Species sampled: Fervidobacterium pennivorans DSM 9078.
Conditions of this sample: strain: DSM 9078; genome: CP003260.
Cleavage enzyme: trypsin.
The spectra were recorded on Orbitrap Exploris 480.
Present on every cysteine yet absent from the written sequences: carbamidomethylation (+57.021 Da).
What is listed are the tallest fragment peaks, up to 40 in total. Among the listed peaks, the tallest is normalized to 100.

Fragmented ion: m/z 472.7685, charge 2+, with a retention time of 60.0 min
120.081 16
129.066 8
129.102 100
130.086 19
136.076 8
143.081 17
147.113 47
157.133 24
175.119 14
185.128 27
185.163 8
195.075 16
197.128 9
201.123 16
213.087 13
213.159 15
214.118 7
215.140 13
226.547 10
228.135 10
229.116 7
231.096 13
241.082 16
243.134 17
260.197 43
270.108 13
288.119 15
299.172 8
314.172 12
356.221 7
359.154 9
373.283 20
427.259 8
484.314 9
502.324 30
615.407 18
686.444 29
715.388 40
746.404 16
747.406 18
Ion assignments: {"y1 +K": 147.113, "y2 +L": 260.197, "y3 +L": 373.283, "y4 +E": 502.324, "y5 +L": 615.407, "y6 +A": 686.444, "y1-H2O": 129.102, "y1-NH3": 130.086, "y4-H2O": 484.314, "b2-H2O": 241.082, "a2": 231.096, "int. EAL": 314.172}
Best hit: EEALELLK 50%; alternatively EEAIELIK 50%
Neutral mass: 943.522 Da